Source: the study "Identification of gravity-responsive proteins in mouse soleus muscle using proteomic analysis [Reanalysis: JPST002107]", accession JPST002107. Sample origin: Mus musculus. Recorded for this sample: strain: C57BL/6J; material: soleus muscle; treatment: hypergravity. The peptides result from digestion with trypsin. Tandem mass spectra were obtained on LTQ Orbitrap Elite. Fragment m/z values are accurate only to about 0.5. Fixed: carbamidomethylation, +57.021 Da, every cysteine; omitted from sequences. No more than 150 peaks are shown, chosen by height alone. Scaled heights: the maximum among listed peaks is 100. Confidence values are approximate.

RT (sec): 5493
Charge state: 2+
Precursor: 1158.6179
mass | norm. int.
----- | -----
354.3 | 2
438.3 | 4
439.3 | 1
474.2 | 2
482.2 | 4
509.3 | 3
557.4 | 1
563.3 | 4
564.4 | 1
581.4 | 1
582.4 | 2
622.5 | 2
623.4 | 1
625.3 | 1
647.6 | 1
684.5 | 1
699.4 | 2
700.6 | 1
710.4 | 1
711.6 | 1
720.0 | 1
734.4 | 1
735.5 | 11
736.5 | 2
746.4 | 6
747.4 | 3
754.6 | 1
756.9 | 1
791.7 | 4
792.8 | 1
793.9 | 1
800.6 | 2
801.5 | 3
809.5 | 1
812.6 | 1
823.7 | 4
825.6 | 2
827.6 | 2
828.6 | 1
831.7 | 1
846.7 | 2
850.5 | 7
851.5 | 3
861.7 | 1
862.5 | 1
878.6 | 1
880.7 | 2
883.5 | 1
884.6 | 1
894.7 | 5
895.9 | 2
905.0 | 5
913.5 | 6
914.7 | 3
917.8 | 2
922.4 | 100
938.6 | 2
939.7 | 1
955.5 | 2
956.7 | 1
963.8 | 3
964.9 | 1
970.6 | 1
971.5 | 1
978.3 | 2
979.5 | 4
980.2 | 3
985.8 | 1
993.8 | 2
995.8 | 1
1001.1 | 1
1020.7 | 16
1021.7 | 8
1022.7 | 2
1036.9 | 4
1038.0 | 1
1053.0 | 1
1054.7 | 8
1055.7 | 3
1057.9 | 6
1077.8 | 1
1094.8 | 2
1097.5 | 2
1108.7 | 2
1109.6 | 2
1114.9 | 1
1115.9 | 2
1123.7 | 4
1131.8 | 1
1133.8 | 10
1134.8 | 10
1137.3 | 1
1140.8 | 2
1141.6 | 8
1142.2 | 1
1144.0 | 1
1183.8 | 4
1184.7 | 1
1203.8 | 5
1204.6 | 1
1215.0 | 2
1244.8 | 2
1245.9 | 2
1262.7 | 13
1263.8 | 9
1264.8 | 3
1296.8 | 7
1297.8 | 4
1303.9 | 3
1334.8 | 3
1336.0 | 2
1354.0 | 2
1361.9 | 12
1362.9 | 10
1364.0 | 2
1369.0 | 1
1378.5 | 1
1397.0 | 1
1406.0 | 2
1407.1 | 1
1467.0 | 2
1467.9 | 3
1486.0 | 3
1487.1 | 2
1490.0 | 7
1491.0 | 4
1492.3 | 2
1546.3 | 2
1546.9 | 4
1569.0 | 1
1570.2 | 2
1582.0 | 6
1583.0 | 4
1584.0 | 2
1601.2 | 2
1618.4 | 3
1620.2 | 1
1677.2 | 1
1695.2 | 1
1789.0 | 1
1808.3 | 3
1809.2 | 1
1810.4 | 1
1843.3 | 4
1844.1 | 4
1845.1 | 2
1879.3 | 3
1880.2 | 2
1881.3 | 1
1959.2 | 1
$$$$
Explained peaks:
438.3	y4
509.3	y5 +A
735.5	y7 +LL
850.5	y8 +D
963.8	y9 +I
1020.7	y10 +G
1133.8	y11 +L
1262.7	y12 +E
1361.9	y13 +V
1490.0	y14 +K
1843.3	y17 +PQQ
922.4	y17++
1057.9	y20++ +GVD
699.4	b7
827.6	b8 +Q
955.5	b9 +K
1054.7	b10 +V
1183.8	b11 +E
1296.8	b12 +L
1467.0	b14 +GI
1582.0	b15 +D
1879.3	b18 +LLA
439.3	y4 isotope
736.5	y7 isotope
828.6	b8 isotope
851.5	y8 isotope
956.7	b9 isotope
964.9	y9 isotope
1021.7	y10 isotope
1055.7	b10 isotope
1184.7	b11 isotope
1263.8	y12 isotope
1297.8	b12 isotope
1362.9	y13 isotope
1491.0	y14 isotope
1583.0	b15 isotope
1880.2	b18 isotope
Best candidate: AMGVDPQQKVELGIDLLAYGAK
P(correct): 99%
Could also be: none close
Mods: none
Molecular formula: C103H170N26O32S
Calculated monoisotopic mass: 2315.2195 Da
Precursor mass error: +0.7 ppm
Share of listed intensity explained: 55%
Backbone bonds with an ion: 13 of 21
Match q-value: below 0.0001
Protein's organism: Mus musculus
Neutral mass: 2315.221 Da
Order not fixed by the main ion series: A1-M2, G3-D5, P6-Q7, Y19-K22